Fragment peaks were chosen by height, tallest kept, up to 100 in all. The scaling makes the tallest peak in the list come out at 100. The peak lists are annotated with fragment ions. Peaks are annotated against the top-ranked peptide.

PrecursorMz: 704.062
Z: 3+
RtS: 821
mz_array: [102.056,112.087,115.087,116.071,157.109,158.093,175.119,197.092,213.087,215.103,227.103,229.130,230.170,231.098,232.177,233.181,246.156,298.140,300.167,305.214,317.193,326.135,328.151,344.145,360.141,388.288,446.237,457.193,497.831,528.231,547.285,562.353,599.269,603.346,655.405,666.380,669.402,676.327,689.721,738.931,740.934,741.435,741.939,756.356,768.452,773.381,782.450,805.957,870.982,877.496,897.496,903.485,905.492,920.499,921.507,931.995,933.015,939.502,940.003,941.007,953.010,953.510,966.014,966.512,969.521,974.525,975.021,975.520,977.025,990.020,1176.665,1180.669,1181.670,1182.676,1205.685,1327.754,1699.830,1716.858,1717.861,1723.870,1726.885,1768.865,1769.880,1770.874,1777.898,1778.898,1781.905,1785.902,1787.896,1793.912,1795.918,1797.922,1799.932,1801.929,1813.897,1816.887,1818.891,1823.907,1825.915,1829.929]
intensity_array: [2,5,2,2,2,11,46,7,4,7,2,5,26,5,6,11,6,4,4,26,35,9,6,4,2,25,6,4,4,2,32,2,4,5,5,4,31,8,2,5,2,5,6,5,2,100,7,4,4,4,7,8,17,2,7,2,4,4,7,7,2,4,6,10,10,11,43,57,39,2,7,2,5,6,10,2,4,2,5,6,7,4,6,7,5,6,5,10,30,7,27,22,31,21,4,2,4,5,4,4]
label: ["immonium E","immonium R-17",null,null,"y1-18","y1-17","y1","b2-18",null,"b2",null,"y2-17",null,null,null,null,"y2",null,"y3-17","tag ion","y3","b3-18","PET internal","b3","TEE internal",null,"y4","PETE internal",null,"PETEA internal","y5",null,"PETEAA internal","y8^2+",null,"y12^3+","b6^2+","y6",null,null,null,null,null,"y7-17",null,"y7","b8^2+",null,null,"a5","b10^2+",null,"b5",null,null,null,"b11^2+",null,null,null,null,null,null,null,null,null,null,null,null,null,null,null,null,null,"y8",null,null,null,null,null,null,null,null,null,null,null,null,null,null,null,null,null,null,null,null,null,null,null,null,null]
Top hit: [Acetyl]-ATEEK[TMTpro]K[TMTpro]PETEAAR (prob. 99%)
Modified residues: acetylation on the N-terminus, a TMTpro tag on K5 and a TMTpro tag on K6
Elemental formula: C78[13C]14H154N20[15N]4O31
Share of listed intensity explained: 42%
Bond coverage: 11 of 12
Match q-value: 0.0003
Protein: WD repeat-containing protein 5 (Wdr5, P61965)
Measured neutral mass: 2109.164 Da
Residues the ladder does not order: E4-K5

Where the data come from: The sample comes from Mus musculus. Sample conditions: run type: fraction series; material: liver; fraction: 15. Digested with trypsin. Acquisition: HCD on Orbitrap Exploris 480.